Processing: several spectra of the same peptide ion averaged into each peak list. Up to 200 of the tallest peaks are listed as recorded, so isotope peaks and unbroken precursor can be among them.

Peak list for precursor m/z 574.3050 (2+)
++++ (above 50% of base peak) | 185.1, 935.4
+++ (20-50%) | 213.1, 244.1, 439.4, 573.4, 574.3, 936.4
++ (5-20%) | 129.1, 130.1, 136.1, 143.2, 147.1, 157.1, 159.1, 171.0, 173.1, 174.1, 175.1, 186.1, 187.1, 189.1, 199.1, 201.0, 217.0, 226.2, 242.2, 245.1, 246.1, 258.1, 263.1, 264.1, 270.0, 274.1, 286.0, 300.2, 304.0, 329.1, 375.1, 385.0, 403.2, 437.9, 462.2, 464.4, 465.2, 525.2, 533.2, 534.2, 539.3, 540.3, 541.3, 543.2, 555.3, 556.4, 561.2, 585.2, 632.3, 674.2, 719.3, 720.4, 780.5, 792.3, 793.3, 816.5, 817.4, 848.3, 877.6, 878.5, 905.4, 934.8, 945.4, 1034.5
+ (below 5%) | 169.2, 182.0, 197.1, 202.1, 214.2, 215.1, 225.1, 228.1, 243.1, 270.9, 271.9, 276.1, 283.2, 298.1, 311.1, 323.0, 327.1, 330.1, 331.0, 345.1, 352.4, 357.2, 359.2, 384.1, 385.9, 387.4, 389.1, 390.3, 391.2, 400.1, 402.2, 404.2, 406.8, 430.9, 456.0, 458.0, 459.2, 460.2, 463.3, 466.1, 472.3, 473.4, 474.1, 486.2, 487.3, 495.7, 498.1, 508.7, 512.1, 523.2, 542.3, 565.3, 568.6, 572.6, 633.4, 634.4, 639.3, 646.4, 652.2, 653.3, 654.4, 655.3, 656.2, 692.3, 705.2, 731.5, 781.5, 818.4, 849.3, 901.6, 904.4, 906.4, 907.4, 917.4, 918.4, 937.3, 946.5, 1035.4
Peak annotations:
  129.1 y(1)-H2O
  147.1 y(1)
  185.1 a(2)
  213.1 b(2)
  226.2 y(2)-H2O
  244.1 y(2)
  300.2 b(3)
  357.2 y(3)-H2O
  375.1 y(3)
  462.2 y(4)
  533.2 y(5)
  534.2 y(5) isotope
  632.3 y(6)
  633.4 y(6) isotope
  719.3 y(7)
  720.4 y(7) isotope
  848.3 y(8)
  849.3 y(8) isotope
  904.4 b(9)
  917.4 y(9)-H2O
  935.4 y(9)
  936.4 y(9) isotope
  1034.5 y(10)
  1035.4 y(10) isotope
Peptide call: LVSESVASMPK (confidence 0.99)
Formula: C49H86N12O17S
Share of listed intensity explained: 37%
Residues the ladder does not order: none

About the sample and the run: Sample origin: Zea mays. How were the ions fragmented? By HCD. Fragment masses are of low resolution, good to about 0.5 m/z.